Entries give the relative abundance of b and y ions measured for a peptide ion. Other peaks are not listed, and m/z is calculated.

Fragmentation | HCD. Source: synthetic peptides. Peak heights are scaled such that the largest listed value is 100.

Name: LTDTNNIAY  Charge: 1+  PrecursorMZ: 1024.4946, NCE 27
215.139 5 <b2>,
253.118 1 <y2>,
366.202 1 <y3>,
431.214 14 <b4>,
545.257 17 <b5>,
659.299 100 <b6>,
772.384 83 <b7>,
843.421 22 <b8>

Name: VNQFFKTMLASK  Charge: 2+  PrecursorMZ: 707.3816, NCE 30
147.113 48 <y1>,
234.145 100 <y2>,
305.182 58 <y3>,
418.266 27 <y4>,
433.232 8 <b7^2>,
549.307 19 <y5>,
555.294 9 <b9^2>,
650.354 29 <y6>,
764.409 9 <b6>,
865.457 29 <b7>,
996.497 64 <b8>,
1109.581 37 <b9>,
1180.618 43 <b10>,
1267.650 19 <b11>

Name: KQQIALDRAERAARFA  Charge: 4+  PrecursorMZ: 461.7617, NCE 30
346.204 3 <y6^2>,
349.865 11 <y9^3>,
449.581 6 <y12^3>,
487.276 8 <y13^3>,
524.294 14 <y9^2>,
529.962 56 <y14^3>,
572.648 100 <y15^3>

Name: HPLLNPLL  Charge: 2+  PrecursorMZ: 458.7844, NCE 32
132.102 6 <y1>,
235.119 9 <b2>,
245.186 4 <y2>,
288.169 3 <b5^2>,
336.695 2 <b6^2>,
342.239 1 <y3>,
348.203 4 <b3>,
461.287 7 <b4>,
575.330 100 <b5>,
785.467 1 <b7>

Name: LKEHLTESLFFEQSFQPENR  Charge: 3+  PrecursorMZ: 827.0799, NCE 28
175.119 5 <y1>,
258.132 3 <y4^2>,
289.162 15 <y2>,
508.288 3 <b4>,
515.257 100 <y4>,
599.827 17 <b10^2>,
643.316 25 <y5>,
673.361 17 <b11^2>,
737.882 15 <b12^2>,
790.384 38 <y6>,
801.912 13 <b13^2>,
845.428 16 <b14^2>,
877.416 52 <y7>,
918.962 4 <b15^2>,
938.494 5 <b8>,
982.991 6 <b16^2>,
1005.475 27 <y8>,
1051.578 16 <b9>,
1134.517 16 <y9>,
1198.647 18 <b10>,
1281.586 14 <y10>

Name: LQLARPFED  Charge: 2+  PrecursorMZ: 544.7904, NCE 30
134.045 9 <y1>,
242.150 49 <b2>,
355.234 6 <b3>,
507.209 7 <y4>,
582.372 8 <b5>,
663.310 5 <y5>,
734.347 30 <y6>,
847.431 100 <y7>,
975.489 5 <y8>